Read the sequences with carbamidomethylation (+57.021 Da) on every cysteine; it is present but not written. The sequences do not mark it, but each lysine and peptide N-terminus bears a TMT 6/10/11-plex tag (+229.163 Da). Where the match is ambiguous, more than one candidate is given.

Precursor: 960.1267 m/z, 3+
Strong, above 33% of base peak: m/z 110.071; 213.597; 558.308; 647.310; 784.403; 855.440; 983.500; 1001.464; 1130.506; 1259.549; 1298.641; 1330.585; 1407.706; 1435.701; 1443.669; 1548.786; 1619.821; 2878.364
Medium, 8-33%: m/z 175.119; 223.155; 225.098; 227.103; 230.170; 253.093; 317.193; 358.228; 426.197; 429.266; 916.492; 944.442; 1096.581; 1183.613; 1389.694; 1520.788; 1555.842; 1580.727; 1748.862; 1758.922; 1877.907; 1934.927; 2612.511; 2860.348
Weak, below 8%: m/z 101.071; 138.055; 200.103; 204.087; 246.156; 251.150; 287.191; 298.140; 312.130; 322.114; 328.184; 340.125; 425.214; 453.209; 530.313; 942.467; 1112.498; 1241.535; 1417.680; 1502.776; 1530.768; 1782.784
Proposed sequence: GAAEPEAQLSN[Deamidated]HLAEEGPAEGSGEAAR
Confidence in the match: very high
Mods: deamidation on N11
Elemental formula: C116[13C]4H189N34[15N]O47
Monoisotopic mass: 2877.3580 Da
Bond coverage: 21 of 26
Protein match: Chloride intracellular channel protein 6 (CLIC6, Q96NY7)
Location: 405-431
Species: Homo sapiens
Stretches of unproven order: P18-E20, G21-E24
Labelled peaks: 1330.585 y14+; 1435.701 b12+; 558.308 b4+; 110.071 Imm-H; 1001.464 y11+; 2878.364 prec+; 1298.641 b11+; 1407.706 a12+; 784.403 b6+; 855.440 b7+; 983.500 b8+; 1130.506 y12+; 1259.549 y13+; 1443.669 y15+; 1619.821 b14+; 647.310 y7+; 1548.786 b13+; 944.442 y10+; 1748.862 b15+; 175.119 y1+; 1096.581 b9+; 1580.727 y16+; 1877.907 b16+; 1520.788 a13+; 317.193 y3+; 429.266 b3+; 426.197 int. PEAQ; 230.170 whole tag; 358.228 b2+; 225.098 int. N[Deamidated]H-CO; 1183.613 b10+; 1934.927 b17+; 223.155 int. HL-CO; 227.103 int. EP; 253.093 int. N[Deamidated]H; 1112.498 y22++; 1782.784 y18+; 1530.768 b13-H2O+; 1241.535 y13-H2O+; 200.103 int. AQ; 251.150 int. HL; 298.140 int. AEP; 340.125 int. SN[Deamidated]H; 530.313 a4+; 1417.680 b12-H2O+; 287.191 b1+; 246.156 y2+; 101.071 Imm-Q; 322.114 int. SN[Deamidated]H-H2O; 453.209 int. LSN[Deamidated]H

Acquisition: The sample under study is from Homo sapiens. Experimental condition: material: esophageal biopsy; multiplexed: Barrett's esophagus, paired adjacent normal and non-Barrett's control biopsies. For digestion, trypsin was used. These spectra were measured on Q Exactive HF-X. The peak lists were processed by MaxQuant, which moves fragments of known charge to their 1+ m/z.